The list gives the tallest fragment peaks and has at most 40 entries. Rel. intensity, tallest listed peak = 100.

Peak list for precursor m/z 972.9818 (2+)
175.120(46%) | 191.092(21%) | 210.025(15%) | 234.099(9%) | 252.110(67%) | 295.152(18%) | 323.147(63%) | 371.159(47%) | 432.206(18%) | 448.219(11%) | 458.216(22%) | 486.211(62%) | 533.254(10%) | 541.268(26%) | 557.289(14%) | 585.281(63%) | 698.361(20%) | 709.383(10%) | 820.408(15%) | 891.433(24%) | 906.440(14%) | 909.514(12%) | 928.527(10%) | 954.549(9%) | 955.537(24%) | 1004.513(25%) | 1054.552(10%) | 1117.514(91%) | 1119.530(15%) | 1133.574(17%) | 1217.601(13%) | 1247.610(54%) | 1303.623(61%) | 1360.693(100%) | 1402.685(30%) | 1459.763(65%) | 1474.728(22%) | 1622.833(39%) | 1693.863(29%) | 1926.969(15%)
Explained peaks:
175.120,y1
234.099,b3-H2O
252.110,b3
295.152,a4
323.147,b4
432.206,y3
458.216,a5
486.211,b5
533.254,y4
557.289,a6
585.281,b6
698.361,b7
820.408,y7
891.433,y8
1004.513,y9
1054.552,b10
1133.574,y10
1247.610,y11
1360.693,y12
1459.763,y13
1622.833,y14
1693.863,y15
Proposed sequence: GGHAYVINELASTVTPC[+57.0215]R (almost certain)
PTMs: carbamidomethylation on C17
Molecular formula: C83H133N25O27S
Precursor mass error: -1.7 ppm
Matched intensity: 64%
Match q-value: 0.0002
Protein match: 6-phosphogluconolactonase (pgl1, A0ABY3YUQ4)
Location: 206-223
Species: Streptomyces rimosus
Order not fixed by the main ion series: G1-H3, S12-V14, P16-C17

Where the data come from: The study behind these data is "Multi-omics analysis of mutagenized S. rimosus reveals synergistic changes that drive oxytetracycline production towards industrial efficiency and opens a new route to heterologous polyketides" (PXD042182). The sample originates from Streptomyces rimosus subsp. rimosus. The protease used was trypsin. Mass spectrometer: Q Exactive HF. Processing: isotope clusters collapsed and converted to charge 1; other peaks left as measured.